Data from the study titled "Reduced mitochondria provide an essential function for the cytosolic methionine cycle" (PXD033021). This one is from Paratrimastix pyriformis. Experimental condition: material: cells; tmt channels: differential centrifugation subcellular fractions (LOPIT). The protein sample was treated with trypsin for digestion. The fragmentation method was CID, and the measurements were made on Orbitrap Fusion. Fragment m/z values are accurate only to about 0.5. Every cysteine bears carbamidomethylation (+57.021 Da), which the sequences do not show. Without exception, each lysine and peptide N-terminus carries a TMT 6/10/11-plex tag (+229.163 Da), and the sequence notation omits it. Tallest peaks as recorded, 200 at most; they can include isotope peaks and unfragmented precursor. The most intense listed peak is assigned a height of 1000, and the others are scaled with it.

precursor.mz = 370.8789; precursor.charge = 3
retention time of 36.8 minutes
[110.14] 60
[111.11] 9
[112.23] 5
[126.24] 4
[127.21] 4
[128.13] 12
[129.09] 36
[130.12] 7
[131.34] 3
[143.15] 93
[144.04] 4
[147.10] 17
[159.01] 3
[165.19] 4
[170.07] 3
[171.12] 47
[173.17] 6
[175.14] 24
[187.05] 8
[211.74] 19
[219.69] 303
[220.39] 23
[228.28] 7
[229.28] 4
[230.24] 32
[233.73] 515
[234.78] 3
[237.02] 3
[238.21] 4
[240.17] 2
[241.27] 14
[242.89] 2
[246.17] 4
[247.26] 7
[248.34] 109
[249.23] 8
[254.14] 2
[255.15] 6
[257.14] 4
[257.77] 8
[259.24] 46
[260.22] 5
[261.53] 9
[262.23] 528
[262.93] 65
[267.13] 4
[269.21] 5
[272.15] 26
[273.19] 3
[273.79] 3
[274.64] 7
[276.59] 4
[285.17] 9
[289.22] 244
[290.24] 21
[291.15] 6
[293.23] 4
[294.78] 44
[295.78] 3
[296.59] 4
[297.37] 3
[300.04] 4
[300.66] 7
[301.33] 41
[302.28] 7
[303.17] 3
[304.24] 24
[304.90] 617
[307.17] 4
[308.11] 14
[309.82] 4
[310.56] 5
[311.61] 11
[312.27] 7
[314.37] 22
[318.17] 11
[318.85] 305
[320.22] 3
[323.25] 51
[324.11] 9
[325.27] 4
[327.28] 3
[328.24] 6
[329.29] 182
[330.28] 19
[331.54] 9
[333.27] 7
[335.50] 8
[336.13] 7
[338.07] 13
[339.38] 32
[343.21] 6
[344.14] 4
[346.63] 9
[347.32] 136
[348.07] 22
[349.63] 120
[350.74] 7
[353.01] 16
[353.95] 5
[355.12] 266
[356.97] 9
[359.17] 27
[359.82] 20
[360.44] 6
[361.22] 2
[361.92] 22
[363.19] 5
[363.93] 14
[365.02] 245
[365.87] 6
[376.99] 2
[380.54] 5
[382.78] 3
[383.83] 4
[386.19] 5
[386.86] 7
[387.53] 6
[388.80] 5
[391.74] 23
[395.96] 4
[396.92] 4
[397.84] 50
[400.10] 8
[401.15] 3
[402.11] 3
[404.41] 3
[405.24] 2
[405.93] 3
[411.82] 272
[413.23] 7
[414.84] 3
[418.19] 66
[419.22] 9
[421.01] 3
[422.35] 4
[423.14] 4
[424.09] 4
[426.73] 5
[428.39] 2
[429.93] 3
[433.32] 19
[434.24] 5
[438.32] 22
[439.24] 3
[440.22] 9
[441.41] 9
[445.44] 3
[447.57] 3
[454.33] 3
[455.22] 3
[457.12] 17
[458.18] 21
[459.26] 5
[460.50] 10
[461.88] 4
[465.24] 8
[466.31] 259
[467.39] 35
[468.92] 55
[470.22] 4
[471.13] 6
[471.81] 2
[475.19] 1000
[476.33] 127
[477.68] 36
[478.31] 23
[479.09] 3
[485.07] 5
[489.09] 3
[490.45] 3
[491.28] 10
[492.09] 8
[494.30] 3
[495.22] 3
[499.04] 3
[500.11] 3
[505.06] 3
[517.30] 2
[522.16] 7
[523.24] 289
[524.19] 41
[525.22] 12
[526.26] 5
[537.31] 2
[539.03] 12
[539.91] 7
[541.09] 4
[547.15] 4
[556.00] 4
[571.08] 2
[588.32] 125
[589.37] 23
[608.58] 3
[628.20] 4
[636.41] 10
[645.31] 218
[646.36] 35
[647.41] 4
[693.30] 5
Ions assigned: y1 (175.14); y2 (289.22); y3 (418.19); y4 (475.19); y5 (588.32); y5(2+) (294.78); y6 (645.31); y6(2+) (323.25); y7(2+) (391.74); b1 (329.29); b2 (466.31); b2(2+) (233.73); b3 (523.24); b3(2+) (262.23); b4(2+) (318.85); b5(2+) (347.32); b6(2+) (411.82); b7(2+) (468.92); y2-17 (272.15); a1 (301.33); a2 (438.32); precursor-18(3+) (365.02); immonium H (110.14); y3 13C (419.22); b2 13C (467.39); y4 13C (476.33); b3 13C (524.19); y5 13C (589.37); y6 13C (646.36)
Shortlist:
1. VHGLGENR, probability 99%
Monoisotopic mass: 1109.6144 Da; Mass error: +0.4 ppm; Backbone bonds with an ion: 7 of 7; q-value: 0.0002; Protein: HECT E3 ubiquitin ligase (PAPYR_1323, A0ABQ8UTH5); Location: 4497-4504; Taxon: Paratrimastix pyriformis; Observed mass: 1109.615 Da; Order not shown by the fragments: none